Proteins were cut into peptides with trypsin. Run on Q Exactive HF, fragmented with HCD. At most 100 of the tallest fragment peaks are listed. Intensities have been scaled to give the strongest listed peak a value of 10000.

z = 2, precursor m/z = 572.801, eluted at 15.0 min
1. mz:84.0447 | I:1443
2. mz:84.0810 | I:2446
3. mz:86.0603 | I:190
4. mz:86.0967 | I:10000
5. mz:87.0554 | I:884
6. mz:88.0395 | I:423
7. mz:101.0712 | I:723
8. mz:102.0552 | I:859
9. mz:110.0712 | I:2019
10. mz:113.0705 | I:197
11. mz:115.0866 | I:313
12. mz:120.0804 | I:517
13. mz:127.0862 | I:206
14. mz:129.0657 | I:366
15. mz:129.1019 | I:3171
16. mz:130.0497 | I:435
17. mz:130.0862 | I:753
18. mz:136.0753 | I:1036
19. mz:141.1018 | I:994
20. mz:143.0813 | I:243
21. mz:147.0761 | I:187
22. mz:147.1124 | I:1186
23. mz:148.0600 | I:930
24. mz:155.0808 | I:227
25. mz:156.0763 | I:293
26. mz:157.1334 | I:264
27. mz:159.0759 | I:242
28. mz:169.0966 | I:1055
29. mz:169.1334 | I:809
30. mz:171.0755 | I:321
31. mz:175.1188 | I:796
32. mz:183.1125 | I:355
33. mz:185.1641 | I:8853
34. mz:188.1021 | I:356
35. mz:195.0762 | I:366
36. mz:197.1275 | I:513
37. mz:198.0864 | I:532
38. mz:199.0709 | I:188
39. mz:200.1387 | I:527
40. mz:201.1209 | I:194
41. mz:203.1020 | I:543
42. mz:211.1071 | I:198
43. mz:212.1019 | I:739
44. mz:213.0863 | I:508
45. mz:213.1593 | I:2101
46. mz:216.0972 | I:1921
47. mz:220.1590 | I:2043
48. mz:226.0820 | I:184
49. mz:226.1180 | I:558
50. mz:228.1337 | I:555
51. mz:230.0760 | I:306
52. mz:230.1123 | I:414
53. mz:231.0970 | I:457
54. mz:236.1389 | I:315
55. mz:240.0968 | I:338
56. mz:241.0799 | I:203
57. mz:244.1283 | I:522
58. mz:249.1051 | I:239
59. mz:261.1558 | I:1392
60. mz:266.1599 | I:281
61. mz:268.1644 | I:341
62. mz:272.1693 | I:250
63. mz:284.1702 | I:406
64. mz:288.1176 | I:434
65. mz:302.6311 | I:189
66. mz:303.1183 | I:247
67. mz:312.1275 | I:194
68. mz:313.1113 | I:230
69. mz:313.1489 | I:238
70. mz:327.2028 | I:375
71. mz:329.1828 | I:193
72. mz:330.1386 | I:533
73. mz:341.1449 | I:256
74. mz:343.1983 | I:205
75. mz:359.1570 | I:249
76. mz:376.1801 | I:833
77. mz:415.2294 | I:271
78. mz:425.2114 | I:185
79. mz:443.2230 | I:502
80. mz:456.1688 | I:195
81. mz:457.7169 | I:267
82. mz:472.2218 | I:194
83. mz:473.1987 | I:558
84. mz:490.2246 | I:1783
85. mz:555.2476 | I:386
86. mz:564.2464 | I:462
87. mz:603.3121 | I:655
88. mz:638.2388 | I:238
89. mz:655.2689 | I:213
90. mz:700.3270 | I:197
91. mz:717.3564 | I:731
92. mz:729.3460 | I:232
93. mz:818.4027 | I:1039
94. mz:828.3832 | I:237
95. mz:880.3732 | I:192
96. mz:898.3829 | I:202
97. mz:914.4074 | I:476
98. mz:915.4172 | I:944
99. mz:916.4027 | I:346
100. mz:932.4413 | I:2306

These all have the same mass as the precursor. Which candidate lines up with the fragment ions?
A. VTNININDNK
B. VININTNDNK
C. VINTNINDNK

Chosen: C (VINTNINDNK). Matched ions (b and y): 7 for A, 8 for B and 10 for C.

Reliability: 0.99
Matched peaks: 84.0810 = imm(K-NH3), 86.0967 = imm(L/I), 87.0554 = imm(N), 88.0395 = imm(D), 129.1019 = y1-H2O, 130.0862 = y1-NH3, 147.1124 = y1, 185.1641 = a2, 188.1021 = internal NT-CO, 198.0864 = internal NT-H2O, 200.1387 = internal IN-CO, 213.1593 = b2, 216.0972 = internal NT, 228.1337 = internal IN, 230.0760 = internal ND, 244.1283 = y2-NH3, 261.1558 = y2, 312.1275 = internal NTN-H2O, 327.2028 = b3, 329.1828 = internal INT, 330.1386 = internal NTN, 359.1570 = y3-NH3, 376.1801 = y3, 443.2230 = internal INTN, 457.7169 = y8-H2O 2+, 473.1987 = y4-NH3, 490.2246 = y4, 603.3121 = y5, 700.3270 = y6-NH3, 717.3564 = y6, 818.4027 = y7, 915.4172 = y8-NH3, 932.4413 = y8